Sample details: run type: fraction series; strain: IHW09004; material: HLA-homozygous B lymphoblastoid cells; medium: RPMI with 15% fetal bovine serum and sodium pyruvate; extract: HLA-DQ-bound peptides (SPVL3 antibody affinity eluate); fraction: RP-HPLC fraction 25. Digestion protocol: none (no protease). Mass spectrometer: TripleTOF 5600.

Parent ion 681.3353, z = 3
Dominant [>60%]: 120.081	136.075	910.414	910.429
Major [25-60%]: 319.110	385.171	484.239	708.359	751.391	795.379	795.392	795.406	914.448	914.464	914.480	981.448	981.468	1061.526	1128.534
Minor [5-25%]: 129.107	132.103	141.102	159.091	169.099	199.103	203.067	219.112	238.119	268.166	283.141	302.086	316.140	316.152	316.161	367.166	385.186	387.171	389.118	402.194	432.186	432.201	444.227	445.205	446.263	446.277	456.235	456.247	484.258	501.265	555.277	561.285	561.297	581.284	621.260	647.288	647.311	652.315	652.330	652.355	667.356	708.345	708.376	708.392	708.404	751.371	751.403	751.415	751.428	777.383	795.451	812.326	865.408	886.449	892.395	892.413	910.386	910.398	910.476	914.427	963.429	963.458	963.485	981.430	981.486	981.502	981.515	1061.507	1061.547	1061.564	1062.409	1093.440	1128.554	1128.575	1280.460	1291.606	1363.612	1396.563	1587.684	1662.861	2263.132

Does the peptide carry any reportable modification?
No, there is none to report.

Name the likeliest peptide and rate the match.
APVPTGEVYFADSFDRGTL (confident)

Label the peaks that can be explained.
m/z 132.103: y1
m/z 446.277: y4
m/z 561.297: y5
m/z 708.376: y6
m/z 795.406: y7
m/z 910.429: y8
m/z 981.468: y9
m/z 1128.534: y10
m/z 1291.606: y11
m/z 169.099: b2
m/z 268.166: b3
m/z 652.330: b7
m/z 751.403: b8
m/z 914.464: b9
m/z 1061.526: b10
m/z 777.383: y7-H2O
m/z 892.413: y8-H2O
m/z 963.458: y9-H2O
m/z 751.371: y13-H2O^2+
m/z 141.102: a2
m/z 385.171: internal-PTGE
m/z 484.239: internal-PTGEV
m/z 647.311: internal-PTGEVY
m/z 120.081: imm(F)
m/z 136.075: imm(Y)

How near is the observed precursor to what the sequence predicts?
The calculated value is m/z 681.3337, and the resulting error is +2.3 ppm.

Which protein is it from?
Calnexin (CANX, P27824), residues 62 to 80.

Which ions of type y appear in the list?
y1, y4, y5, y6, y7, y8, y9, y10 and y11.